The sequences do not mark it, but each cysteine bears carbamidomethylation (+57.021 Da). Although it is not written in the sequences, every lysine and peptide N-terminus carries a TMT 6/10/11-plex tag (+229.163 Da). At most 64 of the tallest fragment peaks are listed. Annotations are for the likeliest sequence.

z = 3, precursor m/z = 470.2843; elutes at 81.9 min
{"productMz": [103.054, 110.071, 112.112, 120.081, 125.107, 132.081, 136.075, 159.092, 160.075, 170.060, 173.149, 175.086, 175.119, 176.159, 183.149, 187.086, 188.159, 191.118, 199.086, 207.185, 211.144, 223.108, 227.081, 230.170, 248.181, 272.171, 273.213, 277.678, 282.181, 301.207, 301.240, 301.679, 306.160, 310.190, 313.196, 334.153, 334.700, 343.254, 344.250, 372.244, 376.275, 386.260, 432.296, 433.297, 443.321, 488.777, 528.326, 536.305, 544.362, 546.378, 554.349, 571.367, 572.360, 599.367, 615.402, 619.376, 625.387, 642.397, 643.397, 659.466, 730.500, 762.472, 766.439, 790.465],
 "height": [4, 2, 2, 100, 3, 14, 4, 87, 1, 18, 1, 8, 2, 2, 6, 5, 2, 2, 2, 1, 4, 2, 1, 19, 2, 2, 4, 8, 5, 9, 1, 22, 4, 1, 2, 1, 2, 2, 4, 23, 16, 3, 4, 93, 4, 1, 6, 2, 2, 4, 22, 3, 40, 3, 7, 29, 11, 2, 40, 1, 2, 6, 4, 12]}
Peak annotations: 376.28 is y1 +K, 433.30 is y2 +G, 619.38 is y3 +W, 310.19 is y3^2+, 766.44 is y4 +F, 301.21 is b1 +A, 372.24 is b2 +A, 572.36 is b4 +VT, 643.40 is b5 +A, 790.47 is b6 +F, 301.68 is y3-NH3^2+, 554.35 is b4-H2O, 625.39 is b5-H2O, 273.21 is a1, 344.25 is a2, 443.32 is a3, 544.36 is a4, 615.40 is a5, 762.47 is a6, 306.16 is int. FW-CO, 334.15 is int. FW, 120.08 is immonium F, 159.09 is immonium W, 230.17 is cleaved tag
Top candidate: AAVTAFWGK (confident, 99%)
Modifications: only the fixed ones
Molecular formula: C62[13C]8H107N13[15N]2O15
Calculated mass: 1407.8280 Da
Precursor mass error: +2.2 ppm
Explained intensity: 80%
Bonds covered: 7 of 8
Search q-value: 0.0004
Organism: Bos taurus
Order not shown by the fragments: V3-T4

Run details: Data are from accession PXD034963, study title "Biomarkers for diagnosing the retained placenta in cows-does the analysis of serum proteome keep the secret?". The sample was prepared from Bos taurus. The sample: material: serum; time: 12-24 h after calving; mixed groups: retained placenta and physiologic puerperium samples plus pooled internal standard. Digestion: trypsin. These spectra were measured on Q Exactive.